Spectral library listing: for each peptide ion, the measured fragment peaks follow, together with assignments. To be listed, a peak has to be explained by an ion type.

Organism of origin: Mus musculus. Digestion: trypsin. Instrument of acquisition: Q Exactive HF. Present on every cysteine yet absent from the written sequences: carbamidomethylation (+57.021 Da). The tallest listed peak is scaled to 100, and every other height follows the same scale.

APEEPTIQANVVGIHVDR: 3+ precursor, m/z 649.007
141.10	21	a(2)
158.09	8	y(1)-NH3
169.10	30	b(2)
175.12	51	y(1)
270.18	8	VGI internal
298.14	16	b(3)
356.15	33	PEE internal
389.22	8	y(3)
398.23	9	y(7)^2+
427.18	21	b(4)
526.27	39	y(4)
625.29	22	b(6)
639.35	10	y(5)
696.38	100	y(6)
738.37	21	b(7)
759.93	20	y(14)^2+
795.45	87	y(7)
866.43	9	b(8)
894.52	22	y(8)
1008.55	26	y(9)
1051.51	9	b(10)
1079.59	26	y(10)
1207.65	11	y(11)
Posterior probability: 99%

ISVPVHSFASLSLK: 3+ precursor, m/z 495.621
110.07	100	immonium H
120.08	59	immonium F
129.10	46	y(1)-H2O
130.09	30	y(1)-NH3
147.11	58	y(1)
159.11	50	SV-CO internal
169.13	54	VP-CO internal
173.13	52	a(2)
183.11	18	b(2)-H2O
187.11	7	SV internal
197.13	31	VP internal
201.12	47	b(2)
225.10	21	HS internal
237.14	6	VH internal
260.20	7	y(2)
282.18	7	b(3)-H2O
284.16	6	SVP internal
334.19	27	PVH internal
347.23	24	y(3)
421.22	6	PVHS internal
460.31	6	y(4)
486.27	43	y(9)-H2O^2+
544.81	6	y(10)^2+
547.34	14	y(5)
584.33	12	y(11)-H2O^2+
584.83	17	y(11)-H2O^2+ iso1
593.33	77	y(11)^2+
618.38	18	y(6)
642.86	13	y(12)^2+
765.45	40	y(7)
834.47	5	y(8)-H2O
852.48	86	y(8)
971.53	14	y(9)-H2O
989.55	59	y(9)
1088.61	11	y(10)
1185.67	30	y(11)
Posterior probability: 99%

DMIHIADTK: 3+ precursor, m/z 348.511
74.06	6	y(1)^2+
84.08	54	immonium K-NH3
86.10	100	immonium L/I
88.04	35	a(1)
101.11	4	immonium K
104.05	16	immonium M
110.07	39	immonium H
129.10	60	y(1)-H2O
130.09	15	y(1)-NH3
147.11	27	y(1)
219.08	29	a(2)
230.15	8	y(2)-H2O
248.16	69	y(2)
342.69	6	y(6)^2+
363.19	5	y(3)
434.22	14	y(4)
437.21	29	HIAD internal
547.31	19	y(5)
666.36	4	y(6)-H2O
684.36	5	y(6)
Posterior probability: 99%

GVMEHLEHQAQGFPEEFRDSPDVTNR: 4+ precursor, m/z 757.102
215.14	6	LE-CO internal
239.11	15	EH-CO internal
243.14	6	LE internal
267.11	7	EH internal
380.20	7	EHL internal
398.15	6	MEH internal
489.28	31	y(4)
511.23	18	MEHL internal
517.25	7	HLEH internal
531.25	32	b(9)^2+
566.77	24	b(10)^2+
603.80	25	y(10)^2+
630.79	6	b(11)^2+
659.30	18	b(12)^2+
668.32	19	y(11)^2+
701.36	6	y(6)
732.83	6	b(13)^2+
772.86	6	b(14)-NH3^2+
781.37	100	b(14)^2+
788.39	21	y(7)
796.37	19	b(7)
854.90	6	y(14)^2+
870.41	8	y(22)^3+
883.42	54	y(15)^2+
903.42	6	y(8)
933.43	34	b(8)
938.93	8	y(16)-NH3^2+
947.44	34	y(16)^2+
982.96	46	y(17)^2+
1115.51	8	y(19)^2+
1132.53	7	b(10)
1180.03	6	y(20)^2+
1300.60	6	b(12)-NH3
1544.68	7	b(14)-NH3
Posterior probability: 99%

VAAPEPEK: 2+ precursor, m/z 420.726
70.07	15	immonium P
72.08	100	immonium V
84.04	4	immonium E-H2O
84.08	15	immonium K-NH3
102.05	3	immonium E
115.09	2	AA-CO internal
129.10	37	y(1)-H2O
130.09	5	y(1)-NH3
143.08	2	AA internal
143.12	20	a(2)
147.11	9	y(1)
169.10	2	AP internal
171.11	25	b(2)
227.10	6	PE internal
242.15	2	b(3)
300.16	7	y(5)^2+
373.21	28	y(3)
484.24	2	y(4)-H2O
599.30	14	y(5)
670.34	10	y(6)
741.38	7	y(7)
Posterior probability: 99%